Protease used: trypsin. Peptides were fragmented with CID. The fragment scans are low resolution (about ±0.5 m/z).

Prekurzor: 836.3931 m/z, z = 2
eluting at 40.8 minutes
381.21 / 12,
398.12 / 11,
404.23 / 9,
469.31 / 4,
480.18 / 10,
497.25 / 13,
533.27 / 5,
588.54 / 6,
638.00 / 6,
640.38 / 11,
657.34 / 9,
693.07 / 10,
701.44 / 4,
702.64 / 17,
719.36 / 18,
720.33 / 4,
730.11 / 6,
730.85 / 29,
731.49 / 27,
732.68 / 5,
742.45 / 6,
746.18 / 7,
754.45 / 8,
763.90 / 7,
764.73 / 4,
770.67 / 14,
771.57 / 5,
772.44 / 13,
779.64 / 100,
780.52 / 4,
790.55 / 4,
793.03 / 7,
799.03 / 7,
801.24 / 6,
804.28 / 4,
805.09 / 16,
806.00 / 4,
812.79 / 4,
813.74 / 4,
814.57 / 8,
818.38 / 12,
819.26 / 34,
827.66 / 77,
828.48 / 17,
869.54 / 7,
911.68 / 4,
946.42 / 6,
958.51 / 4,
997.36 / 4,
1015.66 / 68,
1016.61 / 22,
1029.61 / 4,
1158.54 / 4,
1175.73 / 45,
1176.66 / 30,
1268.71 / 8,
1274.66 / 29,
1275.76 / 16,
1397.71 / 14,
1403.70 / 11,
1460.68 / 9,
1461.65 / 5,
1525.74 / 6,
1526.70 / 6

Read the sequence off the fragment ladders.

Precursor record: m/z 836.3931 | charge 2+ | neutral mass 1670.772 Da.

y ions, from the C-terminus, starting at water plus a proton (19.018):
y? 404.23: +385.21 = a stretch of undetermined residues
y? 533.27: +129.04 = E
y? 719.36: +186.09 = W
y? 1015.66: +296.30 = a stretch of undetermined residues
y? 1175.73: +160.07 = C(+57.02)
y? 1274.66: +98.93 = V
y? 1403.70: +129.04 = E
y? 1460.68: +56.98 = G
Intact peptide (MH+) less the final y ion: 211.10 = perhaps N + P (order unknown)

Reading from the N-terminal end, the b series starts at a proton (1.007):
b? 398.12: +397.11 = a stretch of undetermined residues
b? 497.25: +99.13 = V
b? 657.34: +160.09 = C(+57.02)
b? 754.45: +97.11 = P
b? 1268.71: +514.26 = a stretch of undetermined residues
b? 1397.71: +129.00 = E
b? 1525.74: +128.03 = perhaps K/Q, or A + G (order unknown)
Interval from the last b ion to the full peptide (MH+ less H2O): 128.03 = K/Q

From b 754.45, y 719.36 and the neutral mass: 198.98 = perhaps A + K/Q (order unknown)

That gives [211.10 Da]GEVC(cam)P[198.98 Da]WEE[128.03 Da](K/Q); these steps do not settle the rest.

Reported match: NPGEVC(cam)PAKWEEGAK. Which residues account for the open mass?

Gap 211.10 -> NP (211.096)
Gap 198.98 -> AK (199.132)
Gap 128.03 -> GA (128.059)
Peptide mass: 1670.772 Da (calculated).

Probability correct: 99%
Explained peaks:
381.21 b(4)-NH3
398.12 b(4)
404.23 y(4)
469.31 a(5)
480.18 b(5)-NH3
497.25 b(5)
533.27 y(5)
588.54 y(10) 2+
638.00 y(11) 2+
640.38 b(6)-NH3
657.34 b(6)
701.44 y(6)-H2O
702.64 y(12) 2+
719.36 y(6)
720.33 y(6) isotope
730.85 y(13) 2+
754.45 b(7)
779.64 y(14) 2+
827.66 precursor-H2O 2+
1015.66 y(9)
1016.61 y(9) isotope
1158.54 y(10)-NH3
1175.73 y(10)
1176.66 y(10) isotope
1268.71 b(11)
1274.66 y(11)
1275.76 y(11) isotope
1397.71 b(12)
1403.70 y(12)
1460.68 y(13)
1461.65 y(13) isotope
1525.74 b(14)
1526.70 b(14) isotope